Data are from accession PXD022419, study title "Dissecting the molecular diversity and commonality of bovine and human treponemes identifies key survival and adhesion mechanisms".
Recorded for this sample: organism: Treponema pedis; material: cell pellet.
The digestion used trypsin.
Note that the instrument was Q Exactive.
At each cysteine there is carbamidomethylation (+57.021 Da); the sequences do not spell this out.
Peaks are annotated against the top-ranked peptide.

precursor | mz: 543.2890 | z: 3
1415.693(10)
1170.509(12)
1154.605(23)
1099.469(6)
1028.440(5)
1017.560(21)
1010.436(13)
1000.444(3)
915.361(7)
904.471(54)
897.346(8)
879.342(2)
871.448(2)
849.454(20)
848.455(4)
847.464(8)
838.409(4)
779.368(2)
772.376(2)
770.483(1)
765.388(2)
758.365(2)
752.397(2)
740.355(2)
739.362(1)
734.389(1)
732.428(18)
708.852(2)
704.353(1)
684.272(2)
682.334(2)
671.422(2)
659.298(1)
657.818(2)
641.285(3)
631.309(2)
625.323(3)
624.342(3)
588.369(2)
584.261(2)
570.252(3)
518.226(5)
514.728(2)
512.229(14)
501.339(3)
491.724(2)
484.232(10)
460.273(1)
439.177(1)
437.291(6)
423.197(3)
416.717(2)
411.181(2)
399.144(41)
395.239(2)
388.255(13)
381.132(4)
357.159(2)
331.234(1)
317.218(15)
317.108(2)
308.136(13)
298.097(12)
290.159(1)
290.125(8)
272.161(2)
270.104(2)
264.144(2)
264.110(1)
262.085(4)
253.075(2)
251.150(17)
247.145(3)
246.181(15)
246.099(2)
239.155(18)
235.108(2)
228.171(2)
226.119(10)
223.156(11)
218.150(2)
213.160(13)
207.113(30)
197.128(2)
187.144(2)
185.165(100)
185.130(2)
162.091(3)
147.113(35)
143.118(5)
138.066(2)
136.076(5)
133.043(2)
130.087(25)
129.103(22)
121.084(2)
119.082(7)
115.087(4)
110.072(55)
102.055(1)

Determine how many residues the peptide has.
The peptide is 16 residues long.

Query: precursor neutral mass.
1626.845 Da; that is (m/z − 1.00728) times 3.

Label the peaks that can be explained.
110.072 [H immonium], 129.103 [y1-H2O], 130.087 [y1-NH3], 133.043 [C(cam) immonium], 147.113 [y1], 185.130 [LA internal], 185.165 [a2], 213.160 [b2], 223.156 [HL-CO internal], 228.171 [y2-H2O], 246.181 [y2], 251.150 [HL internal], 262.085 [TC internal], 270.104 [CH-CO internal], 272.161 [SLA internal], 298.097 [CH internal], 317.108 [GN(+0.98)GS internal], 317.218 [y3], 381.132 [TCH-H2O internal], 388.255 [y4], 399.144 [TCH internal], 411.181 [CHL internal], 423.197 [HLGN(+0.98) internal], 501.339 [y5], 512.229 [b10-NH3++], 588.369 [y6], 732.428 [y8], 904.471 [y10], 1017.560 [y11], 1154.605 [y12], 1415.693 [y14]

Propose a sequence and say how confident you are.
VITCHLGN(+0.98)GSSLAAVK, probability 99%

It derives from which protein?
Acetate kinase (ackA, S5ZP21, Treponema pedis), residues 204 to 219.

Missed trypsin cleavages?
It has none.

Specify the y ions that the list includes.
y1, y2, y3, y4, y5, y6, y8, y10, y11, y12 and y14.